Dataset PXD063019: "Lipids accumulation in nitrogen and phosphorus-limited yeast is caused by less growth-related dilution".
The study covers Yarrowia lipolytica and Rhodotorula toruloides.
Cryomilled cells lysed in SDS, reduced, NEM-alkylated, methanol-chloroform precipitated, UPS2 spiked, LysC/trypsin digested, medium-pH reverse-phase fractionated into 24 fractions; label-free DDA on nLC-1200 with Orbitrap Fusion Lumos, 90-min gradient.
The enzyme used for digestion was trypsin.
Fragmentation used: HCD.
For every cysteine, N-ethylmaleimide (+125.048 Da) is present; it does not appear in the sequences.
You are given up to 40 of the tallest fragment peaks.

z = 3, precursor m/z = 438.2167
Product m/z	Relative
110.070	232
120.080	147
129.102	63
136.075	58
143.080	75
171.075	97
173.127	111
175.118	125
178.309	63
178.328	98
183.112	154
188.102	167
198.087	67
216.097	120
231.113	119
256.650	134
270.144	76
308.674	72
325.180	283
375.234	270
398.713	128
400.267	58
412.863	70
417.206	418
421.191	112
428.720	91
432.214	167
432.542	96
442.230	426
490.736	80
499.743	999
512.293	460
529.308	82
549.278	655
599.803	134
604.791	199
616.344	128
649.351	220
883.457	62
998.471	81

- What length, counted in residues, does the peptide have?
  11 residues in total.

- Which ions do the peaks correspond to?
  499.74 y8^2, 549.28 y9^2, 512.29 y4, 442.23 y7^2, 325.18 y5^2, 375.23 y3, 110.07 H immonium, 649.35 y5, 188.10 a2, 432.21 parent-H2O^3, 120.08 F immonium, 256.65 y4^2, 599.80 y10^2, 398.71 y6^2, 175.12 y1, 216.10 b2, 432.54 parent-NH3^3, 998.47 y8, 490.74 y8-H2O^2, 198.09 b2-H2O, 883.46 y7

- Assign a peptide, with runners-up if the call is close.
  NTVDSFHHSLR
Reliability: near certain